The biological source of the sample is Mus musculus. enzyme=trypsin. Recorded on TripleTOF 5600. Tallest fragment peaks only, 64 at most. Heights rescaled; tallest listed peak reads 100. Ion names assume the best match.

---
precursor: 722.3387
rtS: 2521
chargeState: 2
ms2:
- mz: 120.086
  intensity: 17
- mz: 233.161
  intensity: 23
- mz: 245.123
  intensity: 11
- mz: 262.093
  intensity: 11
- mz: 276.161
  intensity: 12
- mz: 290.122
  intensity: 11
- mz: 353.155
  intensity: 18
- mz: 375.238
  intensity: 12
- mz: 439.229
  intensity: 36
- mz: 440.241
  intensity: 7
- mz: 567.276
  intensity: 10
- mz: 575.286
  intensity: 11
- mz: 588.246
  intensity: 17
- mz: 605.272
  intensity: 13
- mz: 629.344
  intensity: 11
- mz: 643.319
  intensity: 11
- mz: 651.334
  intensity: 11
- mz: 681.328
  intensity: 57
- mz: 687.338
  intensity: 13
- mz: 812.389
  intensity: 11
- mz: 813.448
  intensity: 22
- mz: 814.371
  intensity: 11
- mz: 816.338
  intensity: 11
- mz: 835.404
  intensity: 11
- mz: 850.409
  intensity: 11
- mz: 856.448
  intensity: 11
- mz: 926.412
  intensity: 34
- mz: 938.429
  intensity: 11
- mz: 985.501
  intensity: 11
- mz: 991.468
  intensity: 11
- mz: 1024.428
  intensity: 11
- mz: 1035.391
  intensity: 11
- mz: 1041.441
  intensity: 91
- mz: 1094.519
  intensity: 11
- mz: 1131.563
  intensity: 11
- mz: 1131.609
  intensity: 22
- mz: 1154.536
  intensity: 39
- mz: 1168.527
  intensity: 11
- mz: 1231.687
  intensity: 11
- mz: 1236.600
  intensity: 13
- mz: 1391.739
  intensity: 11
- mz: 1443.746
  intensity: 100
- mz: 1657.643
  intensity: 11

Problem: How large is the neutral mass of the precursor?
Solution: Mass (neutral) 1442.663 Da, computed as (m/z − 1.00728) × 2.

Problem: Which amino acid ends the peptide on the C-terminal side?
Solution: It is arginine (R).

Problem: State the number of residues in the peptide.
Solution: 12 amino acid residues.

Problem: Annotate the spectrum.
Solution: [(439.229, "y3"), (681.328, "y5"), (926.412, "y7"), (1041.441, "y8"), (1154.536, "y9"), (1024.428, "y8-NH3")]

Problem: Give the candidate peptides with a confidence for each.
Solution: AAFIDNMNQYTR (firm)